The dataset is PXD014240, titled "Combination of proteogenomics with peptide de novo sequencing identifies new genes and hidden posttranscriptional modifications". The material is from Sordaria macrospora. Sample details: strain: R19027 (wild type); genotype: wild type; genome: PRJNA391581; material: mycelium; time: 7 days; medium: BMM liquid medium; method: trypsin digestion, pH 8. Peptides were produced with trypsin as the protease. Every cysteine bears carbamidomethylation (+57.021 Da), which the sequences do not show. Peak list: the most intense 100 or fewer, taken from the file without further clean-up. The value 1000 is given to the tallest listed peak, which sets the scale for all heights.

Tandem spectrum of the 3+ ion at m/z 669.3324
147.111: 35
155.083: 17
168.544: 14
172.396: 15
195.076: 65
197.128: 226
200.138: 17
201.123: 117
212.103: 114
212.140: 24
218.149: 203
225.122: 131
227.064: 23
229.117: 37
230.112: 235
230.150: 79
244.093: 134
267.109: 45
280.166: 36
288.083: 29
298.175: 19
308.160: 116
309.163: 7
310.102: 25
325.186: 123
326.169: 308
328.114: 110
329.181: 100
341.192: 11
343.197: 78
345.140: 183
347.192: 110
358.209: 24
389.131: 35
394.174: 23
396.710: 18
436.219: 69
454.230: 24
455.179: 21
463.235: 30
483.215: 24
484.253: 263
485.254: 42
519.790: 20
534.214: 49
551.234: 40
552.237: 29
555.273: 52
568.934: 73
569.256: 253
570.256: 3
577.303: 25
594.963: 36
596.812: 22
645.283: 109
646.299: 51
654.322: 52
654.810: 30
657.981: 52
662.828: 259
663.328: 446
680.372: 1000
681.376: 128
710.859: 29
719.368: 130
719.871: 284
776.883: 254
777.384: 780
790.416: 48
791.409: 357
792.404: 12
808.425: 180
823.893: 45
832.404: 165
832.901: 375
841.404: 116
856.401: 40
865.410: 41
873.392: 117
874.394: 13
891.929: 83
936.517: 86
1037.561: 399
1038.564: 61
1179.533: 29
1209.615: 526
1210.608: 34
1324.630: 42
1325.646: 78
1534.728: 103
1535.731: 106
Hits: {"[Gln->pyro-Glu]-QLTQDIDGDTKQPVHEAK": "99%"}
Mods: cyclisation to pyroglutamate on the N-terminus
Bonds covered: 14 of 17
Measured neutral mass: 2004.975 Da
Stretches of unproven order: Q1-L2, G8-D9, P13-V14
Ions assigned: y1 147.111, a2 197.128, y2-H2O 200.138, y2-NH3 201.123, int TQ-H2O 212.103, int TK-H2O 212.140, y2 218.149, b2 225.122, int DI 229.117, int TQ 230.112, int TK 230.150, int QD 244.093, int HE 267.109, int DGD 288.083, a3 298.175, b3-H2O 308.160, b3-H2O 13C 309.163, int QPV 325.186, b3 326.169, y3-H2O 329.181, int LTQ 343.197, int TQD 345.140, y3 347.192, int TKQ 358.209, int DGDT 389.131, b4-H2O 436.219, b4 454.230, y4 484.253, y4 13C 485.254, b5-H2O 551.234, b5-H2O 13C 552.237, b5 569.256, b5 13C 570.256, y11-NH3^2 596.812, y12-NH3^2 654.322, b12-H2O^2 654.810, y12^2 662.828, prec-H2O^3 663.328, y6 680.372, y6 13C 681.376, y13-NH3^2 710.859, y13^2 719.368, y14^2 776.883, y7-H2O 790.416, y7-NH3 791.409, y7 808.425, y15-NH3^2 832.404, y8 936.517, y9 1037.561, y9 13C 1038.564, y11 1209.615, y11 13C 1210.608, y12 1324.630, y14-H2O 1534.728, y14-NH3 1535.731